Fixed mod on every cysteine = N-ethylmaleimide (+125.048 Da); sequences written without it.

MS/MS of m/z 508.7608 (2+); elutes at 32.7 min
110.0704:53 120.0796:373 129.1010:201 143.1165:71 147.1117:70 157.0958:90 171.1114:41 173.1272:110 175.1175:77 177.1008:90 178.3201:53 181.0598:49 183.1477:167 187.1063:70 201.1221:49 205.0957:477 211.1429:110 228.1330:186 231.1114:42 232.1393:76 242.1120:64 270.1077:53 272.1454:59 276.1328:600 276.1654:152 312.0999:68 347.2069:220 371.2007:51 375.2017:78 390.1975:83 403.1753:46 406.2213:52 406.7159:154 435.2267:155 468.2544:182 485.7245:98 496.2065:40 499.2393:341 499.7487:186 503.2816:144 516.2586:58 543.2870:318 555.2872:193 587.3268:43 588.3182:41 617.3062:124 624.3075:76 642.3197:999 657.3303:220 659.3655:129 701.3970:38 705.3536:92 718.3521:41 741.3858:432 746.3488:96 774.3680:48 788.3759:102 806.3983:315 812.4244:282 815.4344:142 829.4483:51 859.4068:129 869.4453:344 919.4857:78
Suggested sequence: FGAVSSPSHK
Est. probability: 0.99
Mods: none
Molecular formula: C45H69N13O14
Precursor mass error: -1.6 ppm
Intensity explained: 56%
Bond coverage: 8 of 9
Residues the ladder does not order: S8-H9
Annotation: 110.0704 = Imm-H; 120.0796 = Imm-F; 129.1010 = y1-H2O; 143.1165 = internal AV-CO; 147.1117 = y1; 171.1114 = internal AV; 177.1008 = a2; 187.1063 = internal VS; 205.0957 = b2; 228.1330 = internal GAV; 276.1328 = b3; 347.2069 = a4; 371.2007 = y3; 375.2017 = b4; 406.7159 = y8++; 435.2267 = y9++; 468.2544 = y4; 555.2872 = y5; 624.3075 = y6-H2O; 642.3197 = y6; 741.3858 = y7; 812.4244 = y8; 869.4453 = y9

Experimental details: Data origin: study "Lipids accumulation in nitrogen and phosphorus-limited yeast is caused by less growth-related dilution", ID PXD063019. The study covers Yarrowia lipolytica and Rhodotorula toruloides. The sample: strain: IFO0880; material: cells; method: label-free data-dependent acquisition, Orbitrap Fusion Lumos. The digestion used trypsin. Fragmentation used: HCD.